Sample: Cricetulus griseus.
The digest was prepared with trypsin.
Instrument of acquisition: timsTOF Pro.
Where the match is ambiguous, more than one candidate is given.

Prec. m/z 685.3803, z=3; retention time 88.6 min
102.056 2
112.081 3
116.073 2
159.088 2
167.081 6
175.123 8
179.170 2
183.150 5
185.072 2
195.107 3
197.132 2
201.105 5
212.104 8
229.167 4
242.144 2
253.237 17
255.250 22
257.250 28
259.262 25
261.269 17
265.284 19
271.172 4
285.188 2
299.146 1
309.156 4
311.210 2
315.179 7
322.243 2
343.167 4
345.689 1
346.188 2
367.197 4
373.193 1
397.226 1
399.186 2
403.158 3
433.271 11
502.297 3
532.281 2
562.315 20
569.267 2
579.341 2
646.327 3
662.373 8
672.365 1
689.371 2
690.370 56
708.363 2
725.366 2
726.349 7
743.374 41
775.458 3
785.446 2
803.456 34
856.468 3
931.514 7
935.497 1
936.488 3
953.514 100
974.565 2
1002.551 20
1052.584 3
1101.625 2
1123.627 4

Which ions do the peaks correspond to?
y5 = 532.281, y6 = 646.327, y7 = 743.374, y8 = 856.468, y9 = 953.514, y10 = 1052.584, y11 = 1123.627, b1 = 433.271, b2 = 562.315, b3 = 690.370, b4 = 803.456, b5 = 931.514, b6 = 1002.551, b7 = 1101.625, y7-H2O = 725.366, y7-NH3 = 726.349, y9-H2O = 935.497, y9-NH3 = 936.488, b3-H2O = 672.365, b4-H2O = 785.446, a3 = 662.373, a4 = 775.458, int. PN = 212.104, int. PNSQAA = 569.267, immonium E = 102.056

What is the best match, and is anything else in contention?
1) (+304.21)-QEQIQAVPIPNSQAAR [very strong]

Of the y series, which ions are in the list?
y5, y6, y7, y8, y9, y10 and y11.

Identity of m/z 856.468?
The ion observed at m/z 856.468 is y8. It represents the last 8 residues (IPNSQAAR), charge 1+.